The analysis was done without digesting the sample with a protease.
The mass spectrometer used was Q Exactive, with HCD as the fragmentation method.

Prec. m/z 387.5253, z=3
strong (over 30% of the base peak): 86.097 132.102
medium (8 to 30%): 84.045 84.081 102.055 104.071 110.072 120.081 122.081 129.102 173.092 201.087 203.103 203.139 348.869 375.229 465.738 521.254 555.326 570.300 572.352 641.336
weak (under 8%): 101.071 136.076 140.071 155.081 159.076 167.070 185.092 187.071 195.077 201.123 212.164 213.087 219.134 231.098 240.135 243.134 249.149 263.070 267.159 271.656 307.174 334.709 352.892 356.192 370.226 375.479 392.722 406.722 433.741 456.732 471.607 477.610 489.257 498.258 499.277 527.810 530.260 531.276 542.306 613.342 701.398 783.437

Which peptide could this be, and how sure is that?
TEM[+15.9949]DIAKHSL [99%]

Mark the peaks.
84.05: imm(E-H2O), 84.08: imm(K-NH3), 86.10: imm(L/I), 102.06: imm(E), 110.07: imm(H), 132.10: y1, 201.12: y2-H2O, 203.10: a2, 213.09: b2-H2O, 219.13: y2, 231.10: b2, 334.71: y6++, 356.19: y3, 433.74: y8-CH4SO++, 456.73: y8-H2O++, 465.74: y8++, 498.26: y9-CH4SO++, 521.25: y9-H2O++, 530.26: y9++, 555.33: y5, 783.44: y7

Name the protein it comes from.
Protein CREG1 (CREG1, O75629), residues 162 to 171.

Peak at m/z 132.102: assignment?
The peak at m/z 132.102 belongs to y1, i.e. the last residue (L), charge 1+.

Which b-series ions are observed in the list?
b2.